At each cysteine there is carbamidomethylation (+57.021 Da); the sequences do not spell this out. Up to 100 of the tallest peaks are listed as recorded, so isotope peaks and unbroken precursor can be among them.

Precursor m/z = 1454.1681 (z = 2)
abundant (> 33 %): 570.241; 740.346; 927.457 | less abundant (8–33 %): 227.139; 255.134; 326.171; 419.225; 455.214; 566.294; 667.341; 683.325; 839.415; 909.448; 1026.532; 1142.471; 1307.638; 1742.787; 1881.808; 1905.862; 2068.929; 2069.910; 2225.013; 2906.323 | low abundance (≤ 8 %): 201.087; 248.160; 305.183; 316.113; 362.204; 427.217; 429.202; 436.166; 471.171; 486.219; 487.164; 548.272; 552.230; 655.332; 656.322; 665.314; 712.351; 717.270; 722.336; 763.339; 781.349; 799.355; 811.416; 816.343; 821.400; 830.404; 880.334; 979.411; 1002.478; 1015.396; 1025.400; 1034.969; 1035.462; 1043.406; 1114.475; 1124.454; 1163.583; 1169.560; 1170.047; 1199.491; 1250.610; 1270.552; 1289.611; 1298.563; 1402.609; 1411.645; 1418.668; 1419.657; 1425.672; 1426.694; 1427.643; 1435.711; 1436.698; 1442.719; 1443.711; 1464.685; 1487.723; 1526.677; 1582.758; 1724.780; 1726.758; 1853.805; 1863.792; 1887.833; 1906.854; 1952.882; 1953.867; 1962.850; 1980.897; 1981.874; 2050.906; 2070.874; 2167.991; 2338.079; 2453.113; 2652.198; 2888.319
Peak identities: 927.457 y9, 570.241 b5, 740.346 b7, 255.134 b2, 2225.013 y20, 683.325 b6, 326.171 b3, 839.415 b8, 1742.787 y16, 1307.638 y13, 1026.532 y10, 419.225 y5, 1905.862 y17, 455.214 b4, 2068.929 y18, 667.341 y7, 566.294 y6, 227.139 a2, 1881.808 b16, 909.448 y9-18, 1582.758 y15, 1163.583 y11, 1863.792 b16-18, 1906.854 y17 13C, 722.336 b7-18, 552.230 b5-18, 1002.478 b9, 665.314 b6-18, 1250.610 y12, 362.204 y4, 2167.991 y19, 811.416 a8, 1034.969 y18^2+, 830.404 y8, 1418.668 y14-17, 655.332 a6, 1035.462 y18^2+ 13C, 1853.805 a16, 2050.906 y18-18, 821.400 b8-18, 316.113 internal-AED, 305.183 y3, 1724.780 y16-18, 1169.560 y21^2+, 427.217 a4, 429.202 internal-AEDL, 1887.833 y17-18, 471.171 internal-YCF, 487.164 internal-YYC, 2338.079 y21, 712.351 a7, 248.160 y2, 436.166 internal-CFQ, 201.087 internal-EA, 2453.113 y22
Rank 1: [+26.0157]-VEAEDLGVYYCFQGSHVPYTFGGGTK
Posterior probability: 90%
Mods: an acetaldehyde adduct on the N-terminus
Explained intensity: 81%
Bond coverage: 22 of 25
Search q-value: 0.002
Observed mass: 2906.322 Da
Order taken from the database: V1-E2, F12-Q13, T25-K26

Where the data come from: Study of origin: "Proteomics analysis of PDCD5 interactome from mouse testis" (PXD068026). The sample comes from Mus musculus. Experimental condition: material: testis; genotype: wild type; extract: PDCD5 immunoprecipitate. Protease for the digest: trypsin. Mass spectrometer: Q Exactive Plus. The software merged each recognised isotope cluster into one peak at charge 1.